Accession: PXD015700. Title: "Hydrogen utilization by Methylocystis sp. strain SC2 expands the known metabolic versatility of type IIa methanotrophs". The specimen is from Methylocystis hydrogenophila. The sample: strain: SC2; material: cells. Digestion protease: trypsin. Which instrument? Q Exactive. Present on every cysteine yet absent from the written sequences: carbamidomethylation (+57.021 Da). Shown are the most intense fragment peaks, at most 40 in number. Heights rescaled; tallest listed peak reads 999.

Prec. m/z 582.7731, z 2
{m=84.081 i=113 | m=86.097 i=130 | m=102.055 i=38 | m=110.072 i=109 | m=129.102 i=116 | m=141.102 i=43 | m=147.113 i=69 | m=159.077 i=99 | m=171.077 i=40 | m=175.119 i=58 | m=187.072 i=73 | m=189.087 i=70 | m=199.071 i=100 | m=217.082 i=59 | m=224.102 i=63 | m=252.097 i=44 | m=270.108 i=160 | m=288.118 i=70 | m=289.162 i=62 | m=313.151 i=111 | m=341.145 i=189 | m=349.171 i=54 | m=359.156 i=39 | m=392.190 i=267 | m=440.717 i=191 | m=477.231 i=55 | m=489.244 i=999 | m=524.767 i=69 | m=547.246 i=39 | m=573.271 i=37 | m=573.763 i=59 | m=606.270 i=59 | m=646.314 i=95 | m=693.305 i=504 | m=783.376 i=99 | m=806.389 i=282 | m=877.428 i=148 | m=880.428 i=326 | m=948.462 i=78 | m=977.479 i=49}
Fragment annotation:
mz,ion
147.113,y1+ +K
349.171,y3+ +SD
477.231,y4+ +Q
606.270,y5+ +E
693.305,y6+ +S
806.389,y7+ +L
877.428,y8+ +A
948.462,y9+ +A
217.082,b2+ +ES
288.118,b3+ +A
359.156,b4+ +A
129.102,y1-H2O+
199.071,b2-H2O+
270.108,b3-H2O+
341.145,b4-H2O+
102.055,a1+
189.087,a2+
573.763,parent-H2O++
159.077,int(SA)
84.081,Imm-K-NH3
86.097,Imm-L/I
Top hit: ESAALSEQSDK
Estimated confidence: 99%
Also possible: none
PTMs: none | Precursor error: +0.9 ppm | Bonds covered: 8 of 10 | Protein match: Non-homologous end joining protein Ku (ku, A0A3G8M0T5) | Protein positions: 253-263 | Precursor neutral mass: 1163.532 Da | Residues the ladder does not order: E1-S2, S9-D10
Looks chimeric with: DAPPHVEENR/2 at m/z 582.27, with y1+ 175.119, b2+ 187.072, y2+ 289.162, y4+ 547.246, y5+ 646.314, y6+ 783.376, y7+ 880.428, y8+ 977.479